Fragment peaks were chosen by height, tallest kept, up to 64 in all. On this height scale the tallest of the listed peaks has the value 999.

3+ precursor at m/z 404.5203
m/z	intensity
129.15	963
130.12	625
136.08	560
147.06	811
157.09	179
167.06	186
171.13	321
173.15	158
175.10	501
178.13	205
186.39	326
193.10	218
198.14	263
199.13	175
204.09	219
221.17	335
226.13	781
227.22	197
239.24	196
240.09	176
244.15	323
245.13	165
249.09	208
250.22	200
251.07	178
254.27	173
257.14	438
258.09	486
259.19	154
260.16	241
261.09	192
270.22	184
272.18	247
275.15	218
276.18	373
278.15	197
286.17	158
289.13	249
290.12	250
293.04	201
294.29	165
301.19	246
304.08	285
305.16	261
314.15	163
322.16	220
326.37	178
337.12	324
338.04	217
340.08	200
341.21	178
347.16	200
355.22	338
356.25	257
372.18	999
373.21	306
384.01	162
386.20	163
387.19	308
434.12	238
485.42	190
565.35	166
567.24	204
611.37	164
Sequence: TTHYGS(ph)LPQK
Estimated confidence: 65%
Runners-up: TT(ph)HYGSLPQK, probability 15%; T(ph)THYGSLPQK, probability 10%; TTHY(ph)GSLPQK, probability 5%
The fragments leave the site open.
From protein: Myelin basic protein (Mbp, P04370)
Protein positions: 196-205
Measured neutral mass: 1210.539 Da
Assignments for the first candidate: [(129.15, "y1-H2O"), (136.08, "imm(Y)"), (147.06, "y1"), (175.10, "a2"), (257.14, "y2-H2O"), (275.15, "y2"), (322.16, "b3-H2O"), (340.08, "b3"), (355.22, "y6(2+)"), (485.42, "y4")]

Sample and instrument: Taxonomy: Mus musculus. The data come from Orbitrap Fusion Lumos. Low-resolution MS/MS; allow 0.5 m/z on fragment masses.